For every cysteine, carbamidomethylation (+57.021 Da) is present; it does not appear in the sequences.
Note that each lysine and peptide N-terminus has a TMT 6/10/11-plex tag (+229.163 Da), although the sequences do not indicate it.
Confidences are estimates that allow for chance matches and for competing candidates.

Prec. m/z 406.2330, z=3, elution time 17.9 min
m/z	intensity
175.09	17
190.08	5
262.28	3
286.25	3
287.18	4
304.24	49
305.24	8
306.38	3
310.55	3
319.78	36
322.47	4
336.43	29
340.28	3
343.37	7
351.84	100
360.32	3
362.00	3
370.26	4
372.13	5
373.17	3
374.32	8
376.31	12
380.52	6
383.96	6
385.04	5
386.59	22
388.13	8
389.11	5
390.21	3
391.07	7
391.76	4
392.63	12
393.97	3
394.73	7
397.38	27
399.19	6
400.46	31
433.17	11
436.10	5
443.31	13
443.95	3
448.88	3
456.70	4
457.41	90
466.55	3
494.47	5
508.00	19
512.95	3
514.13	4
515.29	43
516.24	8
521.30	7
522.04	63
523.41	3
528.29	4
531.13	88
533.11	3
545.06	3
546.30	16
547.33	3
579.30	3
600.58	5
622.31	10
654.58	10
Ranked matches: {"GLDRIEER": 0.99}
Mods: only the fixed ones
Calculated mass: 1215.6774 Da
Precursor error: -0.2 ppm
Explained intensity: 49%
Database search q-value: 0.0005
Protein: Perilipin-2 (PLIN2, Q99541)
Location: 86-93
Protein's organism: Homo sapiens
Matched peaks: 175.09 = y1 | 304.24 = y2 | 336.43 = b4²⁺ | 351.84 = y5²⁺ | 392.63 = b5²⁺ | 433.17 = y3 | 457.41 = b6²⁺ | 515.29 = b3 | 516.24 = b3 M+1 | 522.04 = b7²⁺ | 546.30 = y4 | 547.33 = y4 M+1

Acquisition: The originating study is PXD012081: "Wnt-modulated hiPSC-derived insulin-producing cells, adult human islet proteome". Organism: Homo sapiens. Proteins were subjected to digestion with trypsin. Instrument used: Orbitrap Fusion. Fragmentation used: CID. The fragment scans are low resolution (about ±0.5 m/z).